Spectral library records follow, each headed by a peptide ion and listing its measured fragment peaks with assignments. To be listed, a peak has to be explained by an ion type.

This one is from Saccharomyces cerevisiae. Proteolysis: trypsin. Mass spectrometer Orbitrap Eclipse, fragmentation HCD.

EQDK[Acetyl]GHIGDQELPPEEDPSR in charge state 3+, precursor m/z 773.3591
175.119 [88] y1
240.099 [102] b2-H2O
258.108 [51] b2
359.204 [442] y3
415.189 [174] y7++
463.715 [737] y8++
525.231 [53] b4-H2O
568.226 [155] internal PPEED
631.277 [54] b11-H2O++
640.282 [82] b11++
737.323 [132] b6
829.370 [443] y7
832.396 [75] b7-H2O
850.405 [83] b7
907.427 [61] b8
908.416 [51] y8-H2O
926.422 [999] y8
1004.445 [120] b9-H2O
1022.457 [112] b9
1039.516 [51] y9
1132.503 [131] b10-H2O
1261.550 [157] b11-H2O
1279.560 [182] b11
1374.640 [89] b12-H2O
1392.645 [154] b12
Estimated probability: 0.99